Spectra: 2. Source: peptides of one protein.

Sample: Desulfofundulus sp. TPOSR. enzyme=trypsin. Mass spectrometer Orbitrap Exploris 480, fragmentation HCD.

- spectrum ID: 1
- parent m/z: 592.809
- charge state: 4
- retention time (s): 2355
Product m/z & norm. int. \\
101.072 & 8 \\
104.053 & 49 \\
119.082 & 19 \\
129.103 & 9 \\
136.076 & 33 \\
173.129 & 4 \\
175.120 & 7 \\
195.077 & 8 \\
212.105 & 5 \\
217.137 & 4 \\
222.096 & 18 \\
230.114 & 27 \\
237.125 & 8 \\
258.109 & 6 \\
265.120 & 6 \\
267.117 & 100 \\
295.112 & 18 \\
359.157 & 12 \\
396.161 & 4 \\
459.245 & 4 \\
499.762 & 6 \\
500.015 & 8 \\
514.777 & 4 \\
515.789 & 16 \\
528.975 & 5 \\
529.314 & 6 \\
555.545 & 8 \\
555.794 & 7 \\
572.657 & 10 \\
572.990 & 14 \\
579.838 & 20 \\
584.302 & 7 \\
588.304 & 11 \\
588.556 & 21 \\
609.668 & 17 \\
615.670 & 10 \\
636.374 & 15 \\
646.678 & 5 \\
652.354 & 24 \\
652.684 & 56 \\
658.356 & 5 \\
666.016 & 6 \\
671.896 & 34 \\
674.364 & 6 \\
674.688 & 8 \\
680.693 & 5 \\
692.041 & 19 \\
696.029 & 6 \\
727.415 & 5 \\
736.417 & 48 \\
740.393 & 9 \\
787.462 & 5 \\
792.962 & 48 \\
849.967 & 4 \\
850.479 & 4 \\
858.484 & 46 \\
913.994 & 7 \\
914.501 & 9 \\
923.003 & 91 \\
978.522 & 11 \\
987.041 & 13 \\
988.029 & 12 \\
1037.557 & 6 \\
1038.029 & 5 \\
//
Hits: {"MYTQEMLEAIKLVEQTRER": "99%"}
Assignments:
- Imm-Q, 101.07
- Imm-M, 104.05
- Imm-Y, 136.08
- y(1), 175.12
- internal-TQ-H2O, 212.11
- internal-TQ, 230.11
- internal-YT-CO, 237.13
- internal-QE, 258.11
- internal-YT, 265.12
- a(2), 267.12
- b(2), 295.11
- internal-TQE, 359.16
- b(3), 396.16
- y(7)++, 459.25
- y(8)++, 515.79
- y(13)+++, 528.98
- y(13)+++ iso1, 529.31
- y(14)+++, 572.66
- y(14)+++ iso1, 572.99
- y(9)++, 579.84
- precursor-H2O++++, 588.30
- precursor-NH3++++, 588.56
- y(15)+++, 615.67
- y(10)++, 636.37
- y(16)+++, 658.36
- y(11)++, 671.90
- y(17)+++, 692.04
- y(12)-H2O++, 727.42
- y(12)++, 736.42
- y(13)++, 792.96
- y(14)-NH3++, 849.97
- y(14)++, 858.48
- y(15)-H2O++, 913.99
- y(15)-H2O++ iso1, 914.50
- y(15)++, 923.00
- y(16)-NH3++, 978.52
- y(16)++, 987.04
- y(17)++, 1037.56

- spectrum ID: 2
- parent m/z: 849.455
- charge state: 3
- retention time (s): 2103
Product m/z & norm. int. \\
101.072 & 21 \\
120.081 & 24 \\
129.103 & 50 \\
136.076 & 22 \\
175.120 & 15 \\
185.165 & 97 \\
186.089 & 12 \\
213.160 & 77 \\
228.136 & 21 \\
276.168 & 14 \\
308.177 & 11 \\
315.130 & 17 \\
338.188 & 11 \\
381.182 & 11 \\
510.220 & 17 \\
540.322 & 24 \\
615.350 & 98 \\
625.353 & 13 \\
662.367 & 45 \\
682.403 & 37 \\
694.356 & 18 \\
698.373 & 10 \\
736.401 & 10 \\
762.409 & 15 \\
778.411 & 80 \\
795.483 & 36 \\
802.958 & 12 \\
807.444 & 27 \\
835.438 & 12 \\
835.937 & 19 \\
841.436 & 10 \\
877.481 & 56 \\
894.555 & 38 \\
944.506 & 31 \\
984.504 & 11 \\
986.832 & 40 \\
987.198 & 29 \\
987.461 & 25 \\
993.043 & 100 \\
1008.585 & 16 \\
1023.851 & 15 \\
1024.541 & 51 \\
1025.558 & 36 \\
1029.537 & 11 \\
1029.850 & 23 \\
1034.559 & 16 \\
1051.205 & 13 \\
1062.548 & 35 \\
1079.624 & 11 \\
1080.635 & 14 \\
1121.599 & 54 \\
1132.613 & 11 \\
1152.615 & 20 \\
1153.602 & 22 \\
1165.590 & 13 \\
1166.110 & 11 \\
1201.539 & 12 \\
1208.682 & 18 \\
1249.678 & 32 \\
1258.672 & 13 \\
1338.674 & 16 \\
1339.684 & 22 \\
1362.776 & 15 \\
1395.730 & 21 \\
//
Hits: {"VRGLGAQLVNAEGEQFVYPLETR": "99%"}
Assignments:
- Imm-Q, 101.07
- b(2)-NH3++, 120.08
- Imm-Y, 136.08
- y(1), 175.12
- internal-GLG, 228.14
- y(2), 276.17
- y(5)++, 308.18
- internal-NAE, 315.13
- b(11)++, 540.32
- y(5), 615.35
- b(7), 682.40
- y(6), 778.41
- b(8), 795.48
- b(16)++, 835.44
- b(16)++ iso1, 835.94
- y(7), 877.48
- b(9), 894.56
- y(8), 1024.54
- b(11), 1079.62
- b(11) iso1, 1080.64
- y(9), 1152.62
- b(12), 1208.68
- y(11), 1338.67
- y(11) iso1, 1339.68

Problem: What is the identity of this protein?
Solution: Succinate dehydrogenase / fumarate reductase flavoprotein subunit (SAMN02745219_03089, A0A1M6L904, Desulfofundulus thermosubterraneus).

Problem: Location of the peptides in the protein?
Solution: MYTQEMLEAIKLVEQTRER (1-19), VRGLGAQLVNAEGEQFVYPLETR (337-359).

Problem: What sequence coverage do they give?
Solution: 8% of the protein: 42 of 533 residues.